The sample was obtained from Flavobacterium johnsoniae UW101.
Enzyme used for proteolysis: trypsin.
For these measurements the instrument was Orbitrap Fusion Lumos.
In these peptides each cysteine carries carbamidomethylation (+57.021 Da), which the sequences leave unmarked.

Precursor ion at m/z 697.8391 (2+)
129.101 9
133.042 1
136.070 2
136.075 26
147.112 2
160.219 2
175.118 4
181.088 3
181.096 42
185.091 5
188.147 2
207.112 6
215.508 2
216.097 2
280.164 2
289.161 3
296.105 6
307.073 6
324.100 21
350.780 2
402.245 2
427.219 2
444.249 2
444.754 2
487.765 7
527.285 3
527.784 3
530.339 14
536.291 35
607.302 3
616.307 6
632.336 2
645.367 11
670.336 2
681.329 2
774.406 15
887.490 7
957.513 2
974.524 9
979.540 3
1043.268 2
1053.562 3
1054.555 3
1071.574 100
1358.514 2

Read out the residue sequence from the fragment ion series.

Precursor m/z 697.8391 at 2+ works out to 1393.664 Da neutral mass.

y series, C-terminal end first, starting from the mass of water plus a proton (19.018):
y1 175.118: +156.100 = R
y2 289.161: +114.043 = N
y3 402.245: +113.084 = L/I
y4 530.339: +128.094 = K
y5 645.367: +115.028 = D
y6 774.406: +129.039 = E
y7 887.490: +113.084 = L/I
y8 974.524: +87.034 = S
y9 1071.574: +97.050 = P
Mass difference, last y ion to MH+: 323.10 = perhaps C(+57.02) + Y (order unknown)

The steps fix [323.10 Da]PSLEDKLNR, where a mass stands for residues that they leave open. L is written for L/I.

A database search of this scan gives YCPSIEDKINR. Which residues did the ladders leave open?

YC[+57.0215] accounts for the 323.10 gap (calc. 323.094).
The peptide's calculated mass is 1393.666 Da.

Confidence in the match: 99%
Fragment matches: C(cam) immonium 133.042; Y immonium 136.075; y1 175.118; PS internal 185.091; y2 289.161; a2 296.105; b2 324.100; y3 402.245; PSIE internal 427.219; y7++ 444.249; y7++ iso1 444.754; y8++ 487.765; y9-H2O++ 527.285; y9-H2O++ iso1 527.784; y4 530.339; y9++ 536.291; y10-H2O++ 607.302; y10++ 616.307; y5 645.367; PSIEDK internal 670.336; y6 774.406; y7 887.490; y8 974.524; y9-H2O 1053.562; y9-NH3 1054.555; y9 1071.574